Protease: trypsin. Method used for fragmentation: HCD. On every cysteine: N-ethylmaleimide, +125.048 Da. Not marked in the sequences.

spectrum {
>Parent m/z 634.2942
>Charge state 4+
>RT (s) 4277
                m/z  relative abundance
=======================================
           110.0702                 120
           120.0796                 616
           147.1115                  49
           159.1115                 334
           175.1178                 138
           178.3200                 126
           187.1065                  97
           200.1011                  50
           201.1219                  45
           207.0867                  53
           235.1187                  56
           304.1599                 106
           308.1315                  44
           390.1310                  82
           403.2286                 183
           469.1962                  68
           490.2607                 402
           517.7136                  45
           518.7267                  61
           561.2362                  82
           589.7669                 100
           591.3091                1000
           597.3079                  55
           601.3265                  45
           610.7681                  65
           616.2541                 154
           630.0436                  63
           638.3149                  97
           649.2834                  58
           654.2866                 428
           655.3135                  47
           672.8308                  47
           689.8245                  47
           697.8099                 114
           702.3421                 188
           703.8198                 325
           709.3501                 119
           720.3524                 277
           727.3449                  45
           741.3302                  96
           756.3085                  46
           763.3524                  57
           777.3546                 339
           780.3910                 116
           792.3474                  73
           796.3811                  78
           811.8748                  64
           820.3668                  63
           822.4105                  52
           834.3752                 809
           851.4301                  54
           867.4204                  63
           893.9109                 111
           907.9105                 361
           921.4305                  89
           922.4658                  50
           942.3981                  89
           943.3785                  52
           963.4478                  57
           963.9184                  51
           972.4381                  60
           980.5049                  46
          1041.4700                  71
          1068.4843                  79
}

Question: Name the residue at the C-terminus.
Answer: R, that is, arginine.

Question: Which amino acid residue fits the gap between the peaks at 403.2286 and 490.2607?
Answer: That is a gap of 87.0321, so it matches serine (S) (residue mass 87.0320).

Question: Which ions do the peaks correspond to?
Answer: 175.1178 -> y1; 304.1599 -> y2; 403.2286 -> y3; 490.2607 -> y4; 591.3091 -> y5; 720.3524 -> y6; 867.4204 -> y7; 187.1065 -> b2; 655.3135 -> b6; 942.3981 -> b9; 1041.4700 -> b10; 589.7669 -> b11++; 654.2866 -> b12++; 703.8198 -> b13++; 777.3546 -> b14++; 834.3752 -> b15++; 907.9105 -> b16++; 972.4381 -> b17++; 702.3421 -> y6-H2O; 963.4478 -> y8-H2O; 963.9184 -> b17-NH3++; 159.1115 -> a2; 630.0436 -> prec-NH3++++; 235.1187 -> internal PH; 110.0702 -> H immonium; 120.0796 -> F immonium

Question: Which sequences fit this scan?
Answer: SVSPHFGDDVHEVFNFETSVER [99%]
Likely co-fragmented peptide: SELSHELIAAAAAYEAQK (3+), giving 147.1115 -> y1; 638.3149 -> y5; 709.3501 -> y6; 780.3910 -> y7; 796.3811 -> b7; 851.4301 -> y8; 922.4658 -> y9; 980.5049 -> b9